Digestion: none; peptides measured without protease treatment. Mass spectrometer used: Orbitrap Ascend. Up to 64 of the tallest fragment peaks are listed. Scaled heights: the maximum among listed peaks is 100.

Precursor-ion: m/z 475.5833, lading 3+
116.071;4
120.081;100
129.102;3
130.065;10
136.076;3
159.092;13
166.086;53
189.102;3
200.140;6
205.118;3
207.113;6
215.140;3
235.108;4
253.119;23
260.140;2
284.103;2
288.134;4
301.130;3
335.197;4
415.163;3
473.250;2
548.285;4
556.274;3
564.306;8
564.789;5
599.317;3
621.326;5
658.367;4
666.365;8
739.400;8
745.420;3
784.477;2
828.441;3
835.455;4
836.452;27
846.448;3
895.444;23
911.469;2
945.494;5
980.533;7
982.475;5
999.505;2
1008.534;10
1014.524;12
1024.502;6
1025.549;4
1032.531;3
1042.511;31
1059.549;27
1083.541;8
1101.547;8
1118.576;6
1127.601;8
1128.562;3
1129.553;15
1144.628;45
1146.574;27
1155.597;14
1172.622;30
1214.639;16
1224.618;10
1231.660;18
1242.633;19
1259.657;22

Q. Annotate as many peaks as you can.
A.
m/z 166.086: y1 +F
m/z 253.119: y2 +S
m/z 1024.502: y8
m/z 658.367: b5
m/z 945.494: b7 +TW
m/z 473.250: b7^2+
m/z 1172.622: b9 +NI
m/z 1259.657: b10 +S
m/z 235.108: y2-H2O
m/z 1042.511: b8-NH3
m/z 1155.597: b9-NH3
m/z 1242.633: b10-NH3
m/z 621.326: b10-H2O^2+
m/z 1144.628: a9
m/z 1231.660: a10
m/z 260.140: TW-CO internal
m/z 288.134: TW internal
m/z 301.130: WN internal
m/z 120.081: immonium F
m/z 159.092: immonium W

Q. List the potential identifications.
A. FPREKTWNISF (confidence 99%)

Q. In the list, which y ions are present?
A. y1, y2 and y8.